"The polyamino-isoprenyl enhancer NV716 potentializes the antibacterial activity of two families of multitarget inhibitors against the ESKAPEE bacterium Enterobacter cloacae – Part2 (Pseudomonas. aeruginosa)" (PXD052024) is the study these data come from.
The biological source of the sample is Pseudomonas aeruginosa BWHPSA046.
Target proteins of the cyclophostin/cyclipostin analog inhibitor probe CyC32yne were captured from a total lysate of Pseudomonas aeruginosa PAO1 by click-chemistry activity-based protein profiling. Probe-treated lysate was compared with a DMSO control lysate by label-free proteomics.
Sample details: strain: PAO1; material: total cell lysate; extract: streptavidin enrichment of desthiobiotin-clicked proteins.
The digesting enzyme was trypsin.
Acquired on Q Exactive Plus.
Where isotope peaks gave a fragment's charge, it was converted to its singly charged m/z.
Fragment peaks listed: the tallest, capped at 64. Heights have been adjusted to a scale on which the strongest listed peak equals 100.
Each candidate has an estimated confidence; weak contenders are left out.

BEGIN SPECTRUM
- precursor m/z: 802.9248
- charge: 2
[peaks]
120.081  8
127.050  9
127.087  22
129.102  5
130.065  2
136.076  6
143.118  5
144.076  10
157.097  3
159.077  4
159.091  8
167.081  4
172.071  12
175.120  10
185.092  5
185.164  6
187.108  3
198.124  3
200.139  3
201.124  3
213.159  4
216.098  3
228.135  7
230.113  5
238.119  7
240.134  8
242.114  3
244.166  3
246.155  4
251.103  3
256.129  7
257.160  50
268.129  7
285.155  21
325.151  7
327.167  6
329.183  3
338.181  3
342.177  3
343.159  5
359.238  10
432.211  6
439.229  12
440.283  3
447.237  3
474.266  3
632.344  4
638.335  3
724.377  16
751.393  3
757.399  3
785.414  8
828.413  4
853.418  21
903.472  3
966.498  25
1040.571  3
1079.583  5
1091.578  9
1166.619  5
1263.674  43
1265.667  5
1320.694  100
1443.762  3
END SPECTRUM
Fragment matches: Y immonium at 136.076 | a1+ at 144.076 | internal-PS-CO at 157.097 | W immonium at 159.091 | internal-PS-H2O at 167.081 | b1+ at 172.071 | y1+ at 175.120 | internal-PS at 185.092 | internal-SL at 201.124 | internal-GPS at 242.114 | a2+ at 257.160 | b2-NH3+ at 268.129 | b2+ at 285.155 | b3-NH3+ at 325.151 | y2+ at 338.181 | b3+ at 342.177 | b4+ at 439.229 | y10++ at 632.344 | y5+ at 724.377 | y6+ at 853.418 | y7+ at 966.498 | y8+ at 1079.583 | b10+ at 1166.619 | y10+ at 1263.674 | y11+ at 1320.694
Top hit: [+57.0215]-NLGPSLIEWVTYR, 0.70